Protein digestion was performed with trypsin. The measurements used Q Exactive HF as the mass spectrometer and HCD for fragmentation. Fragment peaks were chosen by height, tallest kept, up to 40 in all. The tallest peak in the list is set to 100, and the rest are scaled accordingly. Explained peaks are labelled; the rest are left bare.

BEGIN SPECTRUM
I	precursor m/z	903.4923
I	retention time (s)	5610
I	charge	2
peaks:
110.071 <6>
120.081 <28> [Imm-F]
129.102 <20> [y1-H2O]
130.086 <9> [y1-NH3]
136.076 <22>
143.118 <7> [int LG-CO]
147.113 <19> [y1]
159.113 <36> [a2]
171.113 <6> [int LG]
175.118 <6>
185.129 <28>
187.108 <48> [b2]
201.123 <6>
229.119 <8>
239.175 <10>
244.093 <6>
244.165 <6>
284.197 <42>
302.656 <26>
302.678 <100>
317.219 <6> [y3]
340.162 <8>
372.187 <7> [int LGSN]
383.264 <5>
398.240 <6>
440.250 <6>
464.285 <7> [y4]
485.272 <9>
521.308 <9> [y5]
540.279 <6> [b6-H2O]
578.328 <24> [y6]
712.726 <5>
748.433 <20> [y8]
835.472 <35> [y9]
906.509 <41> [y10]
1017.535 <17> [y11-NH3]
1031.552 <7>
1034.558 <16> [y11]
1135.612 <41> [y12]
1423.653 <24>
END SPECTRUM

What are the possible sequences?
SVLGSNLTQASGLGGFGIK
Est. probability: 0.99
Other candidates: nothing close

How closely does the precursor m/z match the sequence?
Calculated m/z: 903.4914; error: +1.0 ppm.

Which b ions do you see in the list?
b2.

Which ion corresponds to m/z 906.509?
The ion y10 accounts for m/z 906.509: the last 10 residues (ASGLGGFGIK), charge 1+.